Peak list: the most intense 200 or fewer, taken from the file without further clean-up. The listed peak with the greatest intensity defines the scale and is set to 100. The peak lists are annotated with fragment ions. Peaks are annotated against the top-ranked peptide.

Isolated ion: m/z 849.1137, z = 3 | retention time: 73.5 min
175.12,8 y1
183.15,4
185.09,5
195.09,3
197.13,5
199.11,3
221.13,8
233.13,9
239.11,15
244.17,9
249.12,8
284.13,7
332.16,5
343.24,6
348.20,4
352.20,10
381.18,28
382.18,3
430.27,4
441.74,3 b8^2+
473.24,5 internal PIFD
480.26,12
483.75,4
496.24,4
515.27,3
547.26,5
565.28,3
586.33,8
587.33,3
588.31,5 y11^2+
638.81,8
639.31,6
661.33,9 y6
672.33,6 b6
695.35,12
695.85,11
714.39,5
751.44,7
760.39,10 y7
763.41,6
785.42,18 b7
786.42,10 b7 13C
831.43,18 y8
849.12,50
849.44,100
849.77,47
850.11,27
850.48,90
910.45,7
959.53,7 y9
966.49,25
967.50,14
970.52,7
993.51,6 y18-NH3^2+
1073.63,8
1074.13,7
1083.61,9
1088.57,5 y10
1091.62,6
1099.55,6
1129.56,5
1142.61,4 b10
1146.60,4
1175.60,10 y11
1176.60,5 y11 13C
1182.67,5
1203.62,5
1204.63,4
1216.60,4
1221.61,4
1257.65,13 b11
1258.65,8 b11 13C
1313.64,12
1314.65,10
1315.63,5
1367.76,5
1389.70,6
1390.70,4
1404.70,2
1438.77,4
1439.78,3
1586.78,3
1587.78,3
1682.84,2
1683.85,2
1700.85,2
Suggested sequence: SRGLEEIPIFDISEKAVNGVESR, probability 99%
Mods: none
Calculated mass: 2544.3184 Da
Mass error: +0.3 ppm
Intensity explained: 17%
Cleavages seen: 12 of 22
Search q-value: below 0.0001
Protein: Telomere-associated protein RIF1 (Rif1, Q6PR54)
Species: Mus musculus
Observed mass: 2544.319 Da
Stretches of unproven order: S1-E6, I9-F10, N18-S22

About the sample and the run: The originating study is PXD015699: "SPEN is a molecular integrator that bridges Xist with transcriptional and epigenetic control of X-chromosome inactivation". The sample material stems from Mus musculus. Conditions of this sample: material: nuclear extract; extract: GFP-trap immunoprecipitate. Peptides were produced with trypsin as the protease. Acquired on Q Exactive HF-X with HCD.